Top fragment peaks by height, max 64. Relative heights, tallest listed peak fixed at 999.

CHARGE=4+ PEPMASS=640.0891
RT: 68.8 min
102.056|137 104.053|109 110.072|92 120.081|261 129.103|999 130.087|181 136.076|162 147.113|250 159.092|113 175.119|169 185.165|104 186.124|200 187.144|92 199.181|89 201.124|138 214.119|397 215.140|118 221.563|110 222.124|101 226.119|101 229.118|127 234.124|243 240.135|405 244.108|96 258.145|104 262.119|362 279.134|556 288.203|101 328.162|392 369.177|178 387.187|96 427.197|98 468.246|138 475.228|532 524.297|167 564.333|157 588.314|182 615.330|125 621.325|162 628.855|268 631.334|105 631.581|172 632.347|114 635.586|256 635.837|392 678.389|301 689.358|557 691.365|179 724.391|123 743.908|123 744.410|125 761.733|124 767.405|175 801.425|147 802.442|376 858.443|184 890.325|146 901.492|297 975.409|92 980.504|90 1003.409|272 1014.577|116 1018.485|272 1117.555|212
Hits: {"EKEVLDKNDMVELLGPRPFAEK": "99%"}
Molecular formula: C113H185N29O36S | Mass error: +0.6 ppm | Matched intensity: 44% | Backbone bonds with an ion: 13 of 21 | Species: Homo sapiens | Precursor neutral mass: 2556.327 Da | Residues the ladder does not order: E1-K2, L5-D6, G15-E21
Matched peaks:
y1-H2O	129.103
b2-H2O	240.135
parent-NH3++++	635.837
y12++	678.389
y8	901.492
y11++	628.855
imm. F	120.081
parent-H2O++++	635.586
y1	147.113
y15++	858.443
y1-NH3	130.087
y18+++	691.365
b3-H2O	369.177
y20+++	767.405
y10++	564.333
y14++	801.425
b4-H2O	468.246
a1	102.056
y16+++	615.330
y13++ M+1	744.410
y19+++	724.391
y13++	743.908
y9	1014.577
imm. M	104.053
b2	258.145
b3	387.187

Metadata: The biological source of the sample is Homo sapiens. Experimental condition: material: kidney tissue; method: LC-MS/MS, Q Exactive HF. Acquired with HCD fragmentation.